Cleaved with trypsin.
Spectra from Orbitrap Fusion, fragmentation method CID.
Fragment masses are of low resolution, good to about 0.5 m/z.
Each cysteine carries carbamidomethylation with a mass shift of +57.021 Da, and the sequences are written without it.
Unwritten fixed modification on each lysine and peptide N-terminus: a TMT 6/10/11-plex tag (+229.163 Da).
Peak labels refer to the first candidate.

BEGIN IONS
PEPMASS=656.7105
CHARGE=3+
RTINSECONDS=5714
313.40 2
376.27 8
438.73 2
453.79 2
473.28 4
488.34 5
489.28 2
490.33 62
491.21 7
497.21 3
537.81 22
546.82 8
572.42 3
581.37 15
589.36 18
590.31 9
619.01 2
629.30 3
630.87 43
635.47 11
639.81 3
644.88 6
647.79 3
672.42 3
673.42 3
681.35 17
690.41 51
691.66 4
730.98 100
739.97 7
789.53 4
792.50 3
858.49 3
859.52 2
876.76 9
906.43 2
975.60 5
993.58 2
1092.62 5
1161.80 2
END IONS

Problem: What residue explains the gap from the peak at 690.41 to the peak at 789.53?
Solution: The observed gap, 99.12, agrees with the residue mass of valine (V), 99.07.

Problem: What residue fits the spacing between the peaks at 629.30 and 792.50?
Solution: Observed difference: 163.20. Matching residue: tyrosine (Y). Residue mass: 163.06.

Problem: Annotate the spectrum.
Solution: y1 (376.27), y2-NH3 (473.28), y2 (490.33), y2 iso1 (491.21), b8²⁺ (497.21), b9-H2O²⁺ (537.81), b9²⁺ (546.82), y3-NH3 (572.42), b10-H2O²⁺ (581.37), y3 (589.36), b4 (629.30), b11-H2O²⁺ (630.87), b11²⁺ (639.81), y4-H2O (672.42), b12-H2O²⁺ (681.35), y4 (690.41), b13-H2O²⁺ (730.98), b13²⁺ (739.97), y5 (789.53), b5 (792.50), y6-H2O (858.49), b7 (906.43), y7 (975.60), b8 (993.58), b9 (1092.62)

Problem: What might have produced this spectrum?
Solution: VSNVYGGSVSVTVNK (0.99)

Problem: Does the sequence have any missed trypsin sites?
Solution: There are none.

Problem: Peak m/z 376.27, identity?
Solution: The ion at m/z 376.27 is y1, corresponding to the last residue (K), charge 1+.